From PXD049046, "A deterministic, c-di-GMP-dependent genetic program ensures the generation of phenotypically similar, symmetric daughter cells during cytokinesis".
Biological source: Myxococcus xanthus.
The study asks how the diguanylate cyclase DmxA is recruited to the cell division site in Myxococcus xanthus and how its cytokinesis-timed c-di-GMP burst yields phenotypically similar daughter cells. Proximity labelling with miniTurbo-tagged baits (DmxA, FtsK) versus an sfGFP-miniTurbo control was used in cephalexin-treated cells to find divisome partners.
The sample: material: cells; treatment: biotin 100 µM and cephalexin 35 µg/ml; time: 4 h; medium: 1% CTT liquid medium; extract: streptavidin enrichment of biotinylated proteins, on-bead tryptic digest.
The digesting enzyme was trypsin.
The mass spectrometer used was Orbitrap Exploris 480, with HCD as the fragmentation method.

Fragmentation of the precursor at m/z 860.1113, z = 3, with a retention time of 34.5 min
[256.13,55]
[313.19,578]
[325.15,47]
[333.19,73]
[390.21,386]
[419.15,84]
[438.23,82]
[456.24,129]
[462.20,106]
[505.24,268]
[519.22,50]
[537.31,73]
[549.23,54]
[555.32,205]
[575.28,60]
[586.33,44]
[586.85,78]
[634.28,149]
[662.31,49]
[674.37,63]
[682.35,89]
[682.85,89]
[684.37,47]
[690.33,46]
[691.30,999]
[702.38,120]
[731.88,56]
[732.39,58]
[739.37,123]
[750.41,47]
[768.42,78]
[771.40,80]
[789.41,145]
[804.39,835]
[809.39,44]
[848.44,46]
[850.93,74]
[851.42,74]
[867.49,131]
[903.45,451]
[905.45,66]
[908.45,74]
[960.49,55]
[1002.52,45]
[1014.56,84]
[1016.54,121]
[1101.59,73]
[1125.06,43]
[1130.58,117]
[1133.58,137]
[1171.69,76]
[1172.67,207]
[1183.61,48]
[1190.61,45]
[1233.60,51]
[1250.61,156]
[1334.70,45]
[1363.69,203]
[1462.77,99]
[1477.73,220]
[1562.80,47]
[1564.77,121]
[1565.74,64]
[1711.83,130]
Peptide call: NVVPGTSLVFSPSYNLVLGEN[Deamidated]GTGR 99%
Mass error: +1.8 ppm
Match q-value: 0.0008
Protein match: ATPase AAA-type core domain-containing protein (BHS09_31140, A0AAE6G4Z9)
Location: 54-78
Precursor neutral mass: 2577.312 Da
Ion assignments:
333.19 y3
390.21 y4
505.24 y5
634.28 y6
691.30 y7
804.39 y8
903.45 y9
1016.54 y10
1130.58 y11
1477.73 y14
739.37 y14(2+)
1564.77 y15
1711.83 y16
1133.58 y22(2+)
313.19 b3
768.42 b8
867.49 b9
1014.56 b10
1101.59 b11
1562.80 b15
1125.06 y22-NH3(2+)
750.41 b8-H2O
256.13 internal-PGT
456.24 internal-PGTSL
462.20 internal-PSYN
555.32 internal-PGTSLV
575.28 internal-PSYNL